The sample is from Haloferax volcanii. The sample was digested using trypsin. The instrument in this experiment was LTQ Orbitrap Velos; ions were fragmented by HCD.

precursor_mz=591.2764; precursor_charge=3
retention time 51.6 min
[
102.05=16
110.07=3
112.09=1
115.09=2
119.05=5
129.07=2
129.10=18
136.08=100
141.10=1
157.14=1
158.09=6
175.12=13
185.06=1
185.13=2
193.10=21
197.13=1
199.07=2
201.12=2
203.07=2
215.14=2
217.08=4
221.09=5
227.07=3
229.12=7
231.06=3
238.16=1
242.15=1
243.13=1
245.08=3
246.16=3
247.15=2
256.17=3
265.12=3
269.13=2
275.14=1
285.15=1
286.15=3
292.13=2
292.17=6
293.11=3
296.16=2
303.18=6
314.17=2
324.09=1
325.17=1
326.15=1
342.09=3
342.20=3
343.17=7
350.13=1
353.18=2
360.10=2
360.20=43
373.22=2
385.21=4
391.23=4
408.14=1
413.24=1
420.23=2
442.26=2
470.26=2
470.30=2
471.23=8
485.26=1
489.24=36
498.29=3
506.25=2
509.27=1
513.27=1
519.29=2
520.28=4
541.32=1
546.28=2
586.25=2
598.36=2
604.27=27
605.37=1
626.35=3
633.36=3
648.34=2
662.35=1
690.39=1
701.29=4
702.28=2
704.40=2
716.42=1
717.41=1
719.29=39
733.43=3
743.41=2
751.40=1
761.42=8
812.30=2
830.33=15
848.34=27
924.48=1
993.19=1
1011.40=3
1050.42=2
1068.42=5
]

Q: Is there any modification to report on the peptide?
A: The answer is no.

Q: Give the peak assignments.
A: 136.08 is immonium Y | 360.20 is y(4) | 719.29 is y(7) | 489.24 is y(5) | 848.34 is y(8) | 604.27 is y(6) | 193.10 is internal-GY-CO | 102.05 is immonium E | 830.33 is y(8)-H2O | 175.12 is y(1) | 761.42 is b(7) | 471.23 is y(5)-H2O | 229.12 is internal-VE | 343.17 is y(4)-NH3 | 292.17 is b(2) | 158.09 is y(1)-NH3 | 303.18 is y(3) | 1068.42 is y(10) | 221.09 is internal-GY | 391.23 is b(3) | 217.08 is internal-ED-CO | 520.28 is b(4) | 701.29 is y(7)-H2O | 633.36 is b(5) | 286.15 is y(3)-NH3 | 342.20 is internal-VEL | 293.11 is internal-YE | 231.06 is internal-DD | 227.07 is internal-ED-H2O | 245.08 is internal-ED | 246.16 is y(2) | 265.12 is internal-YE-CO | 1011.40 is y(9) | 203.07 is internal-DD-CO | 129.07 is internal-AG | 314.17 is internal-ELA | 743.41 is b(7)-H2O | 586.25 is y(6)-H2O | 704.40 is b(6) | 201.12 is internal-VE-CO | 296.16 is internal-ELA-H2O | 373.22 is b(3)-H2O | 1050.42 is y(10)-H2O | 185.13 is internal-LA | 292.13 is internal-AGY | 215.14 is internal-EL-CO | 243.13 is internal-EL | 924.48 is b(8) | 413.24 is internal-VELA | 350.13 is internal-GYE | 242.15 is internal-LAG | 112.09 is immonium R-NH3 | 408.14 is internal-YED

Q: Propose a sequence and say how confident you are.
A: YKVELAGYEDDEGGAR, probability 98%

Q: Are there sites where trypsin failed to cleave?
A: Missed cleavage count: 1; located after K2.

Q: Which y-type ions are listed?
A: y1, y2, y3, y4, y5, y6, y7, y8, y9 and y10.